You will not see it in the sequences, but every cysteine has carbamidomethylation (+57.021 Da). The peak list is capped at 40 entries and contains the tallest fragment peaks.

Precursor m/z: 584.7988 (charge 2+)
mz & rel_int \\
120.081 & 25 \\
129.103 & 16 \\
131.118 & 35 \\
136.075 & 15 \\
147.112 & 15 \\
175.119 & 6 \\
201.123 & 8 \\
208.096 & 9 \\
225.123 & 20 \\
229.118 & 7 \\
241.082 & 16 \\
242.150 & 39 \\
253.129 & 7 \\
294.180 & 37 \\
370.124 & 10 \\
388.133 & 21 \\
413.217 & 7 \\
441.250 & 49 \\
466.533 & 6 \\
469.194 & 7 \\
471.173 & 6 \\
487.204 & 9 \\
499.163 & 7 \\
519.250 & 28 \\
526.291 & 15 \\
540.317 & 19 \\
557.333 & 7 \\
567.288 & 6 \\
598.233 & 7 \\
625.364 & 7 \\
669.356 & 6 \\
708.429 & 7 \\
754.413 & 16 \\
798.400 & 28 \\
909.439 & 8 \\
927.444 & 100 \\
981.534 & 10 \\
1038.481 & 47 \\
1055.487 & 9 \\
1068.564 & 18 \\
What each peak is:
imm. F	120.08
y1-H2O	129.10
y1	147.11
int EV-CO	201.12
b2-NH3	225.12
int EV	229.12
b2	242.15
y2	294.18
int EQ(deam)E-H2O	370.12
int EQ(deam)E	388.13
y3	441.25
int EQ(deam)EV	487.20
y8-H2O++	519.25
y4	540.32
y5	669.36
y6	798.40
y7-H2O	909.44
y7	927.44
y8-NH3	1038.48
Candidates:
1. LQEQ(deam)EVFFK | 0.99
Formula: C55H81N11O17
Theoretical neutral mass: 1167.5812 Da
Mass error: +1.6 ppm
Matched intensity: 69%
Backbone bonds with an ion: 7 of 8
Observed mass: 1167.583 Da
Order not fixed by the main ion series: L1-Q2

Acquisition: In terms of species, the sample is from Homo sapiens. Conditions of this sample: run type: fraction series; strain: HEK293; material: cells; fraction: 09. Proteolysis was carried out with trypsin. The peptide ions were fragmented by HCD.